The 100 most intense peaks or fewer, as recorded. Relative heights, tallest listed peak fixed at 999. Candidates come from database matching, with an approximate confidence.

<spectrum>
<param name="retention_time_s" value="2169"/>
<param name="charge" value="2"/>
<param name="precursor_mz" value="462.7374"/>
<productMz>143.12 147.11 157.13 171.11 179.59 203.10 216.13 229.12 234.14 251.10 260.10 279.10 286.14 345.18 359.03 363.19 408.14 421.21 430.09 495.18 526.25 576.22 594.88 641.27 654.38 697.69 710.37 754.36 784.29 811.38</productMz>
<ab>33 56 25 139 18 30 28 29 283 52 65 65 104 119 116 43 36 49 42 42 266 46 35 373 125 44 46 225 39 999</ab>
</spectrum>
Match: LGLDYESK [confident]
Modifications: none; Chemical formula: C41H65N9O15; Theoretical neutral mass: 923.4600 Da; Mass error: +0.3 ppm; Share of listed intensity explained: 80%; Bonds covered: 7 of 7; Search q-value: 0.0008; Precursor neutral mass: 923.460 Da; Specificity: one end was not made by the enzyme; Residues whose order the peaks leave open: none
Annotated peaks: y1 147.11; y2 234.14; y3 363.19; y4 526.25; y5 641.27; y6 754.36; y7 811.38; b2 171.11; y2-H2O 216.13; y3-H2O 345.18; a2 143.12; int LD 229.12; int DY-CO 251.10; int DY 279.10; int GLD 286.14; int DYE 408.14

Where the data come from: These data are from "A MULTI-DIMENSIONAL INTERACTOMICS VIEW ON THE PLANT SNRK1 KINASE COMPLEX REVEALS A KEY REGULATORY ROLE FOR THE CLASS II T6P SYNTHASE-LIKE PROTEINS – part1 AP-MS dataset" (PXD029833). Material from Arabidopsis thaliana was analysed. The proteins were cleaved with trypsin.